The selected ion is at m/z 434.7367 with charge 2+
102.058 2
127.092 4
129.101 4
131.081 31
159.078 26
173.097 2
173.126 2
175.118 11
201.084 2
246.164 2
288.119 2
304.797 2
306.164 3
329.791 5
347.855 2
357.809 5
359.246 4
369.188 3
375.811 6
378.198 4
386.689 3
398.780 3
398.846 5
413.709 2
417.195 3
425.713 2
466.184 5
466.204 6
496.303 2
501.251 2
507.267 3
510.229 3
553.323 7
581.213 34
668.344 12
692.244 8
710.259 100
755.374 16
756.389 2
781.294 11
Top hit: LSDGHLAR
Match probability: 99%
Elemental formula: C36H61N13O12
Monoisotopic mass: 867.4563 Da
Precursor error: +3.0 ppm
Backbone bonds with an ion: 6 of 7
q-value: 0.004
Identified fragments: 173.126 a2; 175.118 y1; 359.246 y3; 369.188 y7-H2O(2+); 378.198 y7(2+); 496.303 y4; 510.229 b5; 553.323 y5; 668.344 y6; 755.374 y7

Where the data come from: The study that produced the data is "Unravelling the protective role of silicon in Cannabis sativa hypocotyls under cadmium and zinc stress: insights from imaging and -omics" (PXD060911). The analysed material came from Cannabis sativa. Sample conditions: material: hypocotyl; treatment: cadmium + silicon. Proteins were subjected to digestion with trypsin. Instrument = TripleTOF 6600; fragmentation = CID.